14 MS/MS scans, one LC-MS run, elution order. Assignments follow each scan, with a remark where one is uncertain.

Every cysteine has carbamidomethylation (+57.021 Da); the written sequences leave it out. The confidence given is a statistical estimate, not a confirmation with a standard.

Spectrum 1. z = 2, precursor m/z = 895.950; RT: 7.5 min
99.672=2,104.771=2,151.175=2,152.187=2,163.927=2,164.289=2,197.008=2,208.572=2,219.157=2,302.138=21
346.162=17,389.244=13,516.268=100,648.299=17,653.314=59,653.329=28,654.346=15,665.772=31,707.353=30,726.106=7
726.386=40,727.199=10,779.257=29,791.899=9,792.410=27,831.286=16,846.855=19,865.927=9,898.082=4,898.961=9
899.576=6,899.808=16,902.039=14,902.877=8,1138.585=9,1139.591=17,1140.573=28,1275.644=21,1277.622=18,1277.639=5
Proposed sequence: AHVAHHPISDHEATLR
Confidence in the match: strong
Competing matches: none close
Cleavages seen: 5 of 15
From protein: HLA class I histocompatibility antigen, alpha chain F (HLA-F, P30511)
Ion assignments: int(AHH) at 346.162 | y(3) at 389.244 | b(5) at 516.268 | b(6) at 653.329 | y(6) at 726.386 | y(14)^2+ at 791.899 | y(10) at 1138.585 | y(11) at 1275.644

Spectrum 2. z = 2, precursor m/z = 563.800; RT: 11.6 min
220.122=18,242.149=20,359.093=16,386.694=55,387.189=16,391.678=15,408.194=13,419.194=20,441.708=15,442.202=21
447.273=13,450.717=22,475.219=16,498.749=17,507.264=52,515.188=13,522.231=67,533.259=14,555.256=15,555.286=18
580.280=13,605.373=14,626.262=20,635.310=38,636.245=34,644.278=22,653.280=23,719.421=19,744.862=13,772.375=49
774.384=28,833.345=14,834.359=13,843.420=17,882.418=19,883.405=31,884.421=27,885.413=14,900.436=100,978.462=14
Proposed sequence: LLQHLNCTK
Confidence in the match: very strong
Competing matches: none close
Cleavages seen: 6 of 8
From protein: Caspase-10 (CASP10, Q92851)
Ion assignments: int(LQ) at 242.149 | y(6)^2+ at 386.694 | y(3) at 408.194 | y(7)-H2O^2+ at 441.708 | y(7)-NH3^2+ at 442.202 | y(7)^2+ at 450.717 | y(8)-NH3^2+ at 498.749 | y(8)^2+ at 507.264 | y(4) at 522.231 | parent-NH3^2+ at 555.286 | b(5) at 605.373 | y(5) at 635.310 | b(6) at 719.421 | y(6) at 772.375 | y(7)-H2O at 882.418 | y(7)-NH3 at 883.405 | y(7) at 900.436

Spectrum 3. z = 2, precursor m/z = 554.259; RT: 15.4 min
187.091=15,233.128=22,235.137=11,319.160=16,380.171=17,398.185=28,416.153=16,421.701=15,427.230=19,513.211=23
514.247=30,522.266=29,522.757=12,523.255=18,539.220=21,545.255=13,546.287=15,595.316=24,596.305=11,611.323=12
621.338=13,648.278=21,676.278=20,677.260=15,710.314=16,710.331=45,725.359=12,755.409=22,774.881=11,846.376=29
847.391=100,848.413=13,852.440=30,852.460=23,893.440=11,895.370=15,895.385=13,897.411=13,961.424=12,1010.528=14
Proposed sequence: M[+15.9949]LHDYIGDK
Confidence in the match: very strong
Competing matches: none close
Cleavages seen: 7 of 8
Ion assignments: a(2) at 233.128 | y(3) at 319.160 | b(3)-H2O at 380.171 | b(3) at 398.185 | int(HDY) at 416.153 | b(4) at 513.211 | parent-H2O^2+ at 545.255 | y(5) at 595.316 | a(5) at 648.278 | b(5) at 676.278 | y(6) at 710.331 | b(6)-CH4SO at 725.359 | b(7) at 846.376 | y(7) at 847.391 | b(8)-CH4SO at 897.411 | b(8) at 961.424

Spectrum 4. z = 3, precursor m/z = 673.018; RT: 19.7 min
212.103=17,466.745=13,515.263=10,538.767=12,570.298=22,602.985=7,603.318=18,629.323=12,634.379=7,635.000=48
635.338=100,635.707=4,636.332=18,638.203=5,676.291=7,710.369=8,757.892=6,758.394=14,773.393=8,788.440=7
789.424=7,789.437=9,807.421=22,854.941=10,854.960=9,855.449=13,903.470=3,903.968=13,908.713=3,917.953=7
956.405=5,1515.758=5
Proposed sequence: GGPPPPPPPPHNSGPPPPPAR
Confidence in the match: moderate
Competing matches: none close
Ion assignments: b(3) at 212.103 | y(12)-H2O^2+ at 603.318 | y(19)^3+ at 635.000 | y(19)^3+ isotope at 635.338 | y(15)^2+ at 757.892 | y(8) at 788.440 | y(17)^2+ at 854.941 | y(17)^2+ isotope at 855.449 | y(18)^2+ at 903.470

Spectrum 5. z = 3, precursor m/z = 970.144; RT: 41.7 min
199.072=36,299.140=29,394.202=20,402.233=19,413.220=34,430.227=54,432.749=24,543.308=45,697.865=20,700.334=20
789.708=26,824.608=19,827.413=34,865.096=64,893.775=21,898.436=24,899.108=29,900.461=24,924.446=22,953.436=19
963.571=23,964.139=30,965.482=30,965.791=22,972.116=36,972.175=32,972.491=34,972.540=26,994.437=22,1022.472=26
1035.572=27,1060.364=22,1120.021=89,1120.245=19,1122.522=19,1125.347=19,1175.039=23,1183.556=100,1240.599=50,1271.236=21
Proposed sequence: SQTLIQNGGEIDCVDKDGNTPLHVAAR
Confidence in the match: very weak
Competing matches: none close
Ion assignments: b(2)-NH3 at 199.072 | b(3)-H2O at 299.140 | a(4) at 402.233 | b(4) at 430.227 | y(8)^2+ at 432.749 | b(5) at 543.308 | y(25)^3+ at 898.436 | parent-H2O^3+ at 964.139 | y(10) at 1035.572 | y(22)-NH3^2+ at 1175.039 | y(22)^2+ at 1183.556

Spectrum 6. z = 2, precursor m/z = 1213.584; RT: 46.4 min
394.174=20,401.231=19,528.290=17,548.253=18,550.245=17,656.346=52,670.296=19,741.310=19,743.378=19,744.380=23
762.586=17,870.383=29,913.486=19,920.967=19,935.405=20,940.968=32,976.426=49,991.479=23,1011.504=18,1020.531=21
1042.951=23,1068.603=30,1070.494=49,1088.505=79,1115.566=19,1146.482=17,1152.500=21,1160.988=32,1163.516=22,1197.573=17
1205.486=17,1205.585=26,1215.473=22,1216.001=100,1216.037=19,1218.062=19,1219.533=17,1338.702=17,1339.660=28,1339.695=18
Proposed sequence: EAEGSLTEASLPEAQVASGAGAGAPR
Confidence in the match: weak
Competing matches: none close
Ion assignments: y(6) at 528.290 | y(8) at 656.346 | b(7)-H2O at 670.296 | y(9) at 743.378 | b(9)-H2O at 870.383 | y(11) at 913.486 | y(22)-H2O^2+ at 1011.504 | y(22)^2+ at 1020.531 | b(11)-H2O at 1070.494 | b(11) at 1088.505 | y(15) at 1338.702 | y(15) isotope at 1339.695

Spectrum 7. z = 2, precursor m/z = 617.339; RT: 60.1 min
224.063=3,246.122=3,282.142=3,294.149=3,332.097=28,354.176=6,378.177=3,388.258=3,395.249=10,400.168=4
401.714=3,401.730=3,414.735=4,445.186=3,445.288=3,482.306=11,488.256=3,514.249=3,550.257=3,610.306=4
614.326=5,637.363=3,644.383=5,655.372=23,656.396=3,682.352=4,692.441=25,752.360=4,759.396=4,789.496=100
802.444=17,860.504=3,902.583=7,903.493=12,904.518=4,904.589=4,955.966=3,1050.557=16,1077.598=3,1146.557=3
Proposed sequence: GNCLPPLPLPR
Confidence in the match: strong
Competing matches: none close
Cleavages seen: 4 of 10
From protein: Large ribosomal subunit protein bL17m (MRPL17, Q9NRX2)
Ion assignments: b(3) at 332.097 | y(7)^2+ at 395.249 | b(4) at 445.186 | y(4) at 482.306 | y(6) at 692.441 | b(7) at 752.360 | y(7) at 789.496 | y(8) at 902.583

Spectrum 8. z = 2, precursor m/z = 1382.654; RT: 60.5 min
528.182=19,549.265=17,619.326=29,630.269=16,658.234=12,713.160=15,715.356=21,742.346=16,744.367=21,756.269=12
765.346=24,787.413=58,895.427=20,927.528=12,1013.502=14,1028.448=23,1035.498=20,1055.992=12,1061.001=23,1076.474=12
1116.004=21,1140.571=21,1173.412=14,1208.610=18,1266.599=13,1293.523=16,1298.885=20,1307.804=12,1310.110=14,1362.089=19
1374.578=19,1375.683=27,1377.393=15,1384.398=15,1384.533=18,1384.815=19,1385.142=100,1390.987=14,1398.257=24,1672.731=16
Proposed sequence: AYHEQLTVAEITNACFEPANQMVK
Confidence in the match: weak
Competing matches: none close
Ion assignments: y(5) at 619.326 | b(6) at 742.346 | y(7) at 787.413 | b(9) at 1013.502

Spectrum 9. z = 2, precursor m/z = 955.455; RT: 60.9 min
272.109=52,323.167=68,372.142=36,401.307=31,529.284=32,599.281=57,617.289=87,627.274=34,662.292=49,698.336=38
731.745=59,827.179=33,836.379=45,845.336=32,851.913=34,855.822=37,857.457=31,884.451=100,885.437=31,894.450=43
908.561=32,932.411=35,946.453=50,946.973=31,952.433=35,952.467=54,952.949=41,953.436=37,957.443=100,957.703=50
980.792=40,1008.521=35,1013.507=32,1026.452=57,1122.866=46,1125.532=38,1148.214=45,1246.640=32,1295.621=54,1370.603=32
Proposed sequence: [-17.0265]-QKFETPGIMQFTNEEK
Confidence in the match: weak
Competing matches: none close
Ion assignments: b(5)-H2O at 599.281 | b(5) at 617.289 | b(8) at 884.451 | parent-H2O^2+ at 946.453 | y(8) at 1026.452 | b(10)-H2O at 1125.532

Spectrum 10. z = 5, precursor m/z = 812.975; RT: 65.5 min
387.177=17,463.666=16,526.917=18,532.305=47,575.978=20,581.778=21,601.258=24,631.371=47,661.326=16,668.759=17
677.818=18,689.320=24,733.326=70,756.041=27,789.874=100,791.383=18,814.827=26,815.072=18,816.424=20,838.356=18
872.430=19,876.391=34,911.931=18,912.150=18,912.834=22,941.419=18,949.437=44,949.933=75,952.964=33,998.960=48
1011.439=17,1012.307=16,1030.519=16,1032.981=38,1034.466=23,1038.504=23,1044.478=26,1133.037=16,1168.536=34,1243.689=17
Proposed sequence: KGLAYCETHYNQLFGDVCYNCSHVIEGDVVSALNK
Confidence in the match: strong
Competing matches: none close
Cleavages seen: 9 of 34
From protein: LIM and senescent cell antigen-like-containing domain protein 2 (LIMS2, Q7Z4I7)
Ion assignments: b(13)^3+ at 526.917 | y(5) at 532.305 | y(6) at 631.371 | b(12)^2+ at 733.326 | b(13)^2+ at 789.874 | b(16)^2+ at 949.437 | b(16)^2+ isotope at 949.933 | y(17)^2+ at 952.964 | b(17)^2+ at 998.960 | y(18)^2+ at 1032.981 | y(21)^2+ at 1168.536 | y(12) at 1243.689

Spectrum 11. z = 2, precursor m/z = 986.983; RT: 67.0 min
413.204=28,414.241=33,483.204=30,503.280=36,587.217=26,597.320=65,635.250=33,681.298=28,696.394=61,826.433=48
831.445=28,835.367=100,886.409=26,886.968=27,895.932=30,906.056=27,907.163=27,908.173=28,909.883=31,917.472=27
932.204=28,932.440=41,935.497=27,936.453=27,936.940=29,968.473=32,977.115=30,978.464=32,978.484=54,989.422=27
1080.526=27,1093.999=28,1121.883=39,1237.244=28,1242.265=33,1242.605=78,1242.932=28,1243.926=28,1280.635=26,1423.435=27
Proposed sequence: VPTDLAVEEALSLQDGCR
Confidence in the match: strong
Competing matches: none close
Cleavages seen: 5 of 17
From protein: Nesprin-1 (SYNE1, Q8NF91)
Ion assignments: b(4) at 413.204 | b(6) at 597.320 | y(5) at 635.250 | b(7) at 696.394 | y(7) at 835.367 | b(9)-H2O at 936.453 | parent-NH3^2+ at 978.464

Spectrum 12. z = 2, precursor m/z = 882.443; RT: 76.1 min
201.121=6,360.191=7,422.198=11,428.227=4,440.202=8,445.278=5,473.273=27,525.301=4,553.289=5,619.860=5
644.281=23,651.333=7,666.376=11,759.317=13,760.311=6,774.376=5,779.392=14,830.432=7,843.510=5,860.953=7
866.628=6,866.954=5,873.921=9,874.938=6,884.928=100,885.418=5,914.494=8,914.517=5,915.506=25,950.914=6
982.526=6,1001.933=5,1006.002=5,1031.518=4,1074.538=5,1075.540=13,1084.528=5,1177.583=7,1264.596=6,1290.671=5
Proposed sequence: KDDLGDDLLQDFIEK
Confidence in the match: strong
Competing matches: none close
Cleavages seen: 4 of 14
From protein: GTPase IMAP family member 8 (GIMAP8, Q8ND71)
Ion assignments: b(6) at 644.281 | y(5) at 651.333 | b(7) at 759.317 | y(6) at 779.392 | parent-NH3^2+ at 873.921

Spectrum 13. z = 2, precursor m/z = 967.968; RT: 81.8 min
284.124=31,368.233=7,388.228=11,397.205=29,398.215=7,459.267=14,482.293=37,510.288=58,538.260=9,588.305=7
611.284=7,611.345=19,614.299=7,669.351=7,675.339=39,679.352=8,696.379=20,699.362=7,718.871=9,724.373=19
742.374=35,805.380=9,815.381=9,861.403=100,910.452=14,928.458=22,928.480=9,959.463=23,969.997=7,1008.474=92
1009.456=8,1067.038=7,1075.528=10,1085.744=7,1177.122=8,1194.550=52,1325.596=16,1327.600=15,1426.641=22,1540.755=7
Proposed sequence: unassigned
Several fragments fit a peptide of similar m/z: GPELLTMWFGESEANVR, 2+, precursor 968.47. Ions: b(3) at 284.124 | y(3) at 388.228 | y(4) at 459.267 | y(6) at 675.339 | y(8) at 861.403 | b(8) at 928.458 | y(9) at 1008.474 | b(9) at 1075.528 | y(10) at 1194.550 | y(11) at 1325.596 | y(12) at 1426.641

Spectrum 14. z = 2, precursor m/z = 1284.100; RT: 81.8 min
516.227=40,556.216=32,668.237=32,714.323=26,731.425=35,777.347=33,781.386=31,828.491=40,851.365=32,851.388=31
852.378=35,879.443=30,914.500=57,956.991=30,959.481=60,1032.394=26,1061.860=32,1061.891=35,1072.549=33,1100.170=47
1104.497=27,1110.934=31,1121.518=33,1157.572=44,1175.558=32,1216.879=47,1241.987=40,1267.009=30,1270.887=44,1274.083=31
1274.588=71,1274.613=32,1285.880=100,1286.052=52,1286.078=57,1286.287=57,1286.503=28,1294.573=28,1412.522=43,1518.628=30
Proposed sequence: CGETAFIAPQCEMIPIEWVCR
Confidence in the match: weak
Competing matches: none close
Ion assignments: y(7) at 959.481 | y(8) at 1072.549 | y(19)^2+ at 1175.558

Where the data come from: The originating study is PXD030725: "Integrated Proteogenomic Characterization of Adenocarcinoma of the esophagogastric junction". This sample is of Homo sapiens origin. Experimental condition: material: esophagogastric junction tissue. The peptides result from digestion with trypsin. The instrument used was autoflex.